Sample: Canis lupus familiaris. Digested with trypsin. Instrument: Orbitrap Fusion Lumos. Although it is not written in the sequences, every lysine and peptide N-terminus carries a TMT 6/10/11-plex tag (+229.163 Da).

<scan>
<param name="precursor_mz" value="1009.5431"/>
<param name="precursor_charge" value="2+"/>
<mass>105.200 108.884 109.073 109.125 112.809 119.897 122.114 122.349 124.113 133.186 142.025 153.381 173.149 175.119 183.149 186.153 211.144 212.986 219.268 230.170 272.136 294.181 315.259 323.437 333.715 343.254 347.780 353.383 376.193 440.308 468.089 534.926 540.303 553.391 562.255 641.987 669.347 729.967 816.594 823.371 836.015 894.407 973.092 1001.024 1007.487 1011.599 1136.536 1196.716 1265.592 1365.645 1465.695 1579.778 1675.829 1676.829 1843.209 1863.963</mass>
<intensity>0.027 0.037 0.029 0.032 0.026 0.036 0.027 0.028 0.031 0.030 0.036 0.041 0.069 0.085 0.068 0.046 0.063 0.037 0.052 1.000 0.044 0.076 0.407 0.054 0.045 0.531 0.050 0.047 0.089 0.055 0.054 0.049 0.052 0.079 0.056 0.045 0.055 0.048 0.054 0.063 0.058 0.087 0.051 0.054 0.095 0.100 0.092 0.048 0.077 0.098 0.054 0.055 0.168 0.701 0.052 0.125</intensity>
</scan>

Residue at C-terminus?
R (arginine).

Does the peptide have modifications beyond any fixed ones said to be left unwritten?
No modification to report.

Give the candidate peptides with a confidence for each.
LPLTVEEIANFGESNR (0.99)

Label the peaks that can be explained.
intact tag = 230.170 | b1 = 343.254 | a1 = 315.259 | y15 = 1675.829 | b7 = 1011.599 | y9 = 1007.487 | y10 = 1136.536 | y3 = 376.193 | y8 = 894.407 | y1 = 175.119 | b3 = 553.391 | y7 = 823.371 | y5 = 562.255 | b2 = 440.308 | int PLTVEE = 669.347 | prec-NH3(2+) = 1001.024 | y13 = 1465.695 | int PLTVE = 540.303 | y2-NH3 = 272.136

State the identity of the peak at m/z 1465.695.
The peak at m/z 1465.695 comes from y13, that is, the last 13 residues (TVEEIANFGESNR), charge 1+.

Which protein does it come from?
FYVE and coiled-coil domain-containing protein 1 (FYCO1, A0A8C0PS44), residues 1331 to 1346; number of other genes with the same peptide: 2.

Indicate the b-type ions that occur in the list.
b1, b2, b3 and b7.